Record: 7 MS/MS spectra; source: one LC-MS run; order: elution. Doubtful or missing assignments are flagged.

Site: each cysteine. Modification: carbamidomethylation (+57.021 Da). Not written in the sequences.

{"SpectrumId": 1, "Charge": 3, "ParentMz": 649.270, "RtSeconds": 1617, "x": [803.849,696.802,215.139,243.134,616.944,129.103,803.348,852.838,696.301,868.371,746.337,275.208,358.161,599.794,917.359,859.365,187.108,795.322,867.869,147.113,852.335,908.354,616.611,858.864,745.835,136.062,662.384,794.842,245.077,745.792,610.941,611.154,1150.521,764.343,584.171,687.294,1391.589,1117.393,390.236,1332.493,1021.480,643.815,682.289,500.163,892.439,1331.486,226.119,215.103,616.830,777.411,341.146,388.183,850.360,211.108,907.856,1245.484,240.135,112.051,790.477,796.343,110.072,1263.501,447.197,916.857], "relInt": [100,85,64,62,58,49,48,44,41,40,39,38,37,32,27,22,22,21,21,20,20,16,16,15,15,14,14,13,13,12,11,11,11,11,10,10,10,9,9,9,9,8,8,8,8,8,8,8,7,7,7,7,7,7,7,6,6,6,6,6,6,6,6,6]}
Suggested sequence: IEDVGS[Phospho]DEEDDSGKDKK [near certain]
PTMs: phosphorylation on S6; From protein: Heat shock protein HSP 90-beta (Hsp90ab1, P11499); Protein positions: 250-266; Measured neutral mass: 1944.788 Da
Fragment assignments: 129.103 is y1-H2O, 147.113 is y1, 187.108 is y3-NH3++, 215.139 is a2, 243.134 is b2, 275.208 is y2, 358.161 is b3, 388.183 is int(DSGK), 390.236 is y3, 616.611 is precursor-H3PO4+++, 662.384 is y6, 696.301 is y13-H3PO4++, 745.835 is y14-H3PO4++, 777.411 is y7, 803.348 is y15-H3PO4++, 852.335 is y15++, 867.869 is y16-H3PO4++, 868.371 is y16-H3PO4++ isotope, 892.439 is y8, 907.856 is y16-H2O++, 916.857 is y16++, 1021.480 is y9, 1150.521 is y10, 1391.589 is y13-H3PO4

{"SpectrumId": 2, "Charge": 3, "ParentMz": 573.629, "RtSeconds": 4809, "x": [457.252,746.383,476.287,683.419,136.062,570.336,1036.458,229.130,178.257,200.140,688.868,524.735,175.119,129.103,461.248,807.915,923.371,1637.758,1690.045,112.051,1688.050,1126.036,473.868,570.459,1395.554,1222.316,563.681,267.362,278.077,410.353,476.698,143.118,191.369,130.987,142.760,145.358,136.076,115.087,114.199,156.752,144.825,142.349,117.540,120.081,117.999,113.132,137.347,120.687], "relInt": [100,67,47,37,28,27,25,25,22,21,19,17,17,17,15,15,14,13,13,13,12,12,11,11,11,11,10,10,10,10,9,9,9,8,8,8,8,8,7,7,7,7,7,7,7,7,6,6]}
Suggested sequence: RQNSVNS[Phospho]GILLPANR [toss-up] / RQNS[Phospho]VNSGILLPANR [toss-up]
Same sequence; the site is what is uncertain.
From protein: PH domain leucine-rich repeat-containing protein phosphatase 2 (Phlpp2, Q8BXA7); Protein positions: 1204-1218; Measured neutral mass: 1717.865 Da
Fragment assignments (best match): 175.119 is y1, 229.130 is y4++, 457.252 is y4, 570.336 is y5, 683.419 is y6, 923.371 is b8, 1036.458 is b9

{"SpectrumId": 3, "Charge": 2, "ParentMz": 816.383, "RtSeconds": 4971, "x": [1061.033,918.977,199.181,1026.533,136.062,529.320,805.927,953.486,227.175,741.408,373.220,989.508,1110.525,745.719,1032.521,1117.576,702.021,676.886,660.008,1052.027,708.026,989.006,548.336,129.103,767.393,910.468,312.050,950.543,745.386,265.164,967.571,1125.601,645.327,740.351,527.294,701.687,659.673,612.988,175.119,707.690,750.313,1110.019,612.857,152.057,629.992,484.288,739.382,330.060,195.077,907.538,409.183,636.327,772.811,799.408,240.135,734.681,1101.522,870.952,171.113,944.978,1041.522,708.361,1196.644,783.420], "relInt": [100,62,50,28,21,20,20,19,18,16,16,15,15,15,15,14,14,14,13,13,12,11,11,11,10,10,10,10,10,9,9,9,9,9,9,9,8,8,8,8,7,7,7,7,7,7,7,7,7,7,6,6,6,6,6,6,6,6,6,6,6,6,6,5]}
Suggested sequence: NS[Phospho]PGAVGGLSNAPGTPR [very likely]
PTMs: phosphorylation on S2; From protein: Single stranded DNA binding protein 4 (Ssbp4, Q3U4B1); Protein positions: 319-335; Measured neutral mass: 1630.751 Da
Fragment assignments: 175.119 is y1, 373.220 is y3, 409.183 is b5-H3PO4, 527.294 is y5, 767.393 is precursor-H3PO4++, 799.408 is y8, 1026.533 is y11, 1125.601 is y12, 1196.644 is y13

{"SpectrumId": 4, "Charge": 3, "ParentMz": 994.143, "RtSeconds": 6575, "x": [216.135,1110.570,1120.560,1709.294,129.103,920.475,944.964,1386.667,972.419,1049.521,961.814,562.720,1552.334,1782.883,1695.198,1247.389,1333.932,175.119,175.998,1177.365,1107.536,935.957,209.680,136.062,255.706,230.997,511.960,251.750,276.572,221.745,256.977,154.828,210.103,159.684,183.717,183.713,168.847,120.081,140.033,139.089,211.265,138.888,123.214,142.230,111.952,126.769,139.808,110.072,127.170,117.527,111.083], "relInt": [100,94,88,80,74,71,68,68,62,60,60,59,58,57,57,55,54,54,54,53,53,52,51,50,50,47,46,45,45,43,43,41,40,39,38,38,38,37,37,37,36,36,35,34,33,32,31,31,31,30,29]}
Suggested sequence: SKSYNT[Phospho]PLLNPVAEHEAEGTAASGTSIR [toss-up] / SKS[Phospho]YNTPLLNPVAEHEAEGTAASGTSIR [long shot] / SKSY[Phospho]NTPLLNPVAEHEAEGTAASGTSIR [long shot] / S[Phospho]KSYNTPLLNPVAEHEAEGTAASGTSIR [long shot]
Same sequence; the site is what is uncertain.
From protein: Proline-rich protein 5 (Prr5, Q812A5); Protein positions: 253-280; Measured neutral mass: 2979.407 Da
Fragment assignments (best match): 110.072 is H immonium, 175.119 is y1, 216.135 is b2, 920.475 is y10, 1049.521 is y11, 1110.570 is y22++, 1120.560 is y12, 1386.667 is y14, 1782.883 is y18

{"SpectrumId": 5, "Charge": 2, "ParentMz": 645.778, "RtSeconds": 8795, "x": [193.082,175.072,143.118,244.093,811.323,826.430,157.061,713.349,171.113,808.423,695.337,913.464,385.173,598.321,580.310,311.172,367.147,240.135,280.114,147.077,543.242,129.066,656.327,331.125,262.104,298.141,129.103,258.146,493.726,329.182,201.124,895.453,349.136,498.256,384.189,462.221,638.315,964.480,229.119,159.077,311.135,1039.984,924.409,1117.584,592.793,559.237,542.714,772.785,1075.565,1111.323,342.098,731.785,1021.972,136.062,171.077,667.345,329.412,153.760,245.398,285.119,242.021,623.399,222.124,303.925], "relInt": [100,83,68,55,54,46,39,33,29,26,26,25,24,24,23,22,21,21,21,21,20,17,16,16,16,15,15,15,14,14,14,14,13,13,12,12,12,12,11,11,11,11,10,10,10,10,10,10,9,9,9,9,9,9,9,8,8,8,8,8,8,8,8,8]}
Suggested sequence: GLSAST[Phospho]VDLSSSS [likely] / GLSAS[Phospho]TVDLSSSS [long shot]
Same sequence; the site is what is uncertain.
From protein: Kinesin light chain 4 (Klc4, Q9DBS5); Protein positions: 607-619; Measured neutral mass: 1289.541 Da
Fragment assignments (best match): 143.118 is a2, 159.077 is int(SA), 171.113 is b2, 175.072 is y2-H2O, 193.082 is y2, 201.124 is int(LS), 229.119 is int(DL), 240.135 is b3-H2O, 258.146 is b3, 262.104 is y3-H2O, 280.114 is y3, 311.172 is b4-H2O, 329.182 is b4, 349.136 is y4-H2O, 367.147 is y4, 462.221 is y5-H2O, 598.321 is b7-H3PO4, 713.349 is b8-H3PO4, 811.323 is b8, 826.430 is b9-H3PO4, 913.464 is b10-H3PO4, 924.409 is b9

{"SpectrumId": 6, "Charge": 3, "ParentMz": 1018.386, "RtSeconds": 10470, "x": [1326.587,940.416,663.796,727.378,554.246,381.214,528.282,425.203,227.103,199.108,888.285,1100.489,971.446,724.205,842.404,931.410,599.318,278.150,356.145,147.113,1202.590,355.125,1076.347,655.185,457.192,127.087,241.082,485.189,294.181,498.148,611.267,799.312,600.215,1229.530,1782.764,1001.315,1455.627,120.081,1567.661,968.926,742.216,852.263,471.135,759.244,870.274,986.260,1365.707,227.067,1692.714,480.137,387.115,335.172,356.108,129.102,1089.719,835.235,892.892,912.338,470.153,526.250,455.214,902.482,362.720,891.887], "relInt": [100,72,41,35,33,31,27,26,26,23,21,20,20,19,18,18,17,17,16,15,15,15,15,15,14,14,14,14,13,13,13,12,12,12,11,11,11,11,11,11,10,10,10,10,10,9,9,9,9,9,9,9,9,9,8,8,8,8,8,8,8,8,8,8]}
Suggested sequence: QDEDSDS[Phospho]EMGPPTEEPEEEDGAAFSFK [toss-up] / QDEDS[Phospho]DSEMGPPTEEPEEEDGAAFSFK [toss-up]
Same sequence; the site is what is uncertain.
From protein: Matrix-remodeling-associated protein 7 (Mxra7, Q9CZH7); Protein positions: 90-116; Measured neutral mass: 3052.136 Da
Fragment assignments (best match): 120.081 is F immonium, 129.102 is y1-H2O, 147.113 is y1, 199.108 is int(PT), 227.067 is b2-NH3, 227.103 is int(EP), 294.181 is y2, 355.125 is b3-H2O, 356.108 is b3-NH3, 356.145 is int(EEP), 381.214 is y3, 425.203 is int(PPTE), 457.192 is int(PTEE), 470.153 is b4-H2O, 471.135 is b4-NH3, 485.189 is int(EEPE), 528.282 is y4, 554.246 is int(PPTEE), 599.318 is y5, 600.215 is int(PEEED), 663.796 is y12++, 727.378 is y7, 759.244 is b7-H3PO4, 842.404 is y8, 888.285 is b8-H3PO4, 891.887 is y16++, 931.410 is y17-H2O++, 940.416 is y17++, 968.926 is y18++, 971.446 is y9, 986.260 is b8, 1076.347 is b10-H3PO4, 1100.489 is y10, 1229.530 is y11, 1326.587 is y12, 1455.627 is y13, 1782.764 is y16

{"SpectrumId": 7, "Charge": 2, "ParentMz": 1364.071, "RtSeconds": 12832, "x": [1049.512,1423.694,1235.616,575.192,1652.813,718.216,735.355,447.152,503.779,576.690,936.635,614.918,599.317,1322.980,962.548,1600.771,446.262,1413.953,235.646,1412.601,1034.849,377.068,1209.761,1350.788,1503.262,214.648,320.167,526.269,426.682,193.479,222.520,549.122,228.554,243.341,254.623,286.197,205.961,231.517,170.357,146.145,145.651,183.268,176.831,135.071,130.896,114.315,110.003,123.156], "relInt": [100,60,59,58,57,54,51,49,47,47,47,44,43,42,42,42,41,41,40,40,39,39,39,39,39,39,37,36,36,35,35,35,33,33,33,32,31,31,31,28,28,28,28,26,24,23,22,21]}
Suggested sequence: ECDS[Phospho]FDLEDLSTSVSNIDSSAEVK [toss-up]
Measured neutral mass: 2726.127 Da
Fragment assignments: 446.262 is y4, 735.355 is y7, 1049.512 is y10, 1235.616 is y12, 1423.694 is y14

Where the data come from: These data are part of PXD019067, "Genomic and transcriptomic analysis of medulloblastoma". Biological source: Mus musculus. Sample conditions: material: cerebellar neural progenitor cells (primary culture); extract: phosphopeptides. Enzyme used for proteolysis: trypsin. Measurements were performed with LTQ Orbitrap Elite as the instrument.